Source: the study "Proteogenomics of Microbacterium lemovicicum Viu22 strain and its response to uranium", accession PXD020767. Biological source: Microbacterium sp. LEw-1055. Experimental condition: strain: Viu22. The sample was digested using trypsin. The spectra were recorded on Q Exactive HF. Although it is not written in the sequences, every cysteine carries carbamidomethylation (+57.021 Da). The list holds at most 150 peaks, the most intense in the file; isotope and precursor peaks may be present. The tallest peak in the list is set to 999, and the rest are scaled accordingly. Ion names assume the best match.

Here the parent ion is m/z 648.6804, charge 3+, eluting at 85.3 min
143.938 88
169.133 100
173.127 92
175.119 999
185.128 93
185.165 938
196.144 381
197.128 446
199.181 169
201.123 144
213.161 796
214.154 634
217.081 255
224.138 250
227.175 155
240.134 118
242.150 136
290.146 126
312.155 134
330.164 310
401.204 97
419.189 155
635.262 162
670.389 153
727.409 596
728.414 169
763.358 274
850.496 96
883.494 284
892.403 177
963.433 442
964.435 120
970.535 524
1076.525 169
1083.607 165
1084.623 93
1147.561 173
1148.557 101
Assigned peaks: 175.12 [y1]; 214.15 [a2]; 963.43 [y8]; 330.16 [ISE internal]; 763.36 [y6]; 224.14 [b2-H2O]; 892.40 [y7]; 1147.56 [y10]; 1076.53 [y9]; 635.26 [y5]; 419.19 [y3]; 242.15 [b2]; 312.16 [ISE-H2O internal]; 290.15 [y2]; 964.44 [y8+i]; 1148.56 [y10+i]; 401.20 [SELA internal]; 850.50 [b8-H2O]
Sequence: QILISELALAEKTDEDR (confidence 0.99)
PTMs: none | Formula: C83H142N22O31 | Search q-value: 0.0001